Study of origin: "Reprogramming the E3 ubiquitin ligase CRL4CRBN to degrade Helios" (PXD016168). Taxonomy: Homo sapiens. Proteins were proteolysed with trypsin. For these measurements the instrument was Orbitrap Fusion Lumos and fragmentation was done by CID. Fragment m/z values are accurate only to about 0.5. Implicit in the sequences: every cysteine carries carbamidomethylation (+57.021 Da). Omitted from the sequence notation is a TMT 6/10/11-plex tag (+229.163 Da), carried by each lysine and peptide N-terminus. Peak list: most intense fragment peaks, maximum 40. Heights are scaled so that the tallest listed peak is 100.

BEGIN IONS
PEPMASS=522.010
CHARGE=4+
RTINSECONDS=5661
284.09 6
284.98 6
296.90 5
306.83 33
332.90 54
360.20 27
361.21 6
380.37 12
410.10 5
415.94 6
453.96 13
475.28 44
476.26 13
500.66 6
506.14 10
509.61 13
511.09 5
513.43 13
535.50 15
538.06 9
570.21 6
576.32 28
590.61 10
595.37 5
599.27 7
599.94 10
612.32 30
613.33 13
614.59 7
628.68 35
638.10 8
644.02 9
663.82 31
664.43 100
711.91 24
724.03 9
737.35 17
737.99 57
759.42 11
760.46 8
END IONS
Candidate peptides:
- RYDLEYWAFHDGQR | confident, 99%
Modifications: only the fixed ones
Matched intensity: 69%
Cleavages seen: 8 of 13
From protein: Tripartite motif-containing protein 14 (TRIM14, Q14142)
Organism: Homo sapiens
Neutral mass: 2084.011 Da
Peak labels:
306.83: y5++
332.90: b3++
360.20: y3
361.21: y3 13C
380.37: y6++ or b4-H2O++
415.94: y7++
453.96: b5++
475.28: y4
476.26: y4 13C
535.50: b6++
576.32: b11+++
590.61: y9++
612.32: y5
613.33: y5 13C
628.68: b7++
663.82: b8++
664.43: b3
737.35: b9++
759.42: y6